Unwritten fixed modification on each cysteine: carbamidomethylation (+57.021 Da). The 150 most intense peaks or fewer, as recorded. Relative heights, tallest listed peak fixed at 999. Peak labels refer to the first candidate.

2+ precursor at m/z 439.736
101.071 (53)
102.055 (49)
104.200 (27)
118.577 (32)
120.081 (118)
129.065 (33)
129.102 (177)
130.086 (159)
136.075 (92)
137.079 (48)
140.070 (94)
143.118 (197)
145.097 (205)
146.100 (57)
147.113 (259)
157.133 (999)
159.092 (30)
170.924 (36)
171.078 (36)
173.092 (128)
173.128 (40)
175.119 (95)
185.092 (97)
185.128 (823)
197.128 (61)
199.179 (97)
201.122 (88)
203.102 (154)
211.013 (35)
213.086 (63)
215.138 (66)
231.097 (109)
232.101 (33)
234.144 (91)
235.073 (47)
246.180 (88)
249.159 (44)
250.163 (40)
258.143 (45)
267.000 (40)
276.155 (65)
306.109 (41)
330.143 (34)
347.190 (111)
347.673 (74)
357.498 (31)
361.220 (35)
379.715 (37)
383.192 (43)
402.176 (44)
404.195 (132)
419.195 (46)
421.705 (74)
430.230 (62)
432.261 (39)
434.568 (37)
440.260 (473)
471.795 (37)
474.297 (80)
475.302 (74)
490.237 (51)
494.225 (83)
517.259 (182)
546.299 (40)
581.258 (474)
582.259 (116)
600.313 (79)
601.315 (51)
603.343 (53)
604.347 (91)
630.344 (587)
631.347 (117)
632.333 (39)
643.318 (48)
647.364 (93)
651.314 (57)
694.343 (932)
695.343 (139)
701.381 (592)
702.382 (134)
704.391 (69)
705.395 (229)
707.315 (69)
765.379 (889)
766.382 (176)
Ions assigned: 147.11 y1, 276.16 y2, 347.19 y3, 494.23 y4, 581.26 y5, 694.34 y6, 347.67 y6^2, 765.38 y7, 383.19 y7^2, 185.13 b2, 129.10 y1-18, 130.09 y1-17, 258.14 y2-18, 430.23 y4-64, 517.26 y5-64, 630.34 y6-64, 701.38 y7-64, 157.13 a2, 173.13 internal LS-28, 201.12 internal LS, 235.07 internal SM(ox), 306.11 internal SM(ox)A, 419.20 internal ALSM(ox), 102.06 E immonium, 582.26 y5 isotope, 631.35 y6-64 isotope, 695.34 y6 isotope, 702.38 y7-64 isotope, 766.38 y7 isotope
ID: IALSM(ox)AEK - confident
Elemental formula: C37H67N9O13S | Theoretical neutral mass: 877.4579 Da | Intensity explained: 63% | Source protein: Elongation factor Ts, mitochondrial (EFTS, A0A176WAV9) | Species: Marchantia polymorpha | Measured neutral mass: 877.457 Da

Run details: Sampled organism(s): Marchantia polymorpha. Protein digestion was performed with trypsin. Fragmentation by HCD; spectra measured on Q Exactive Plus.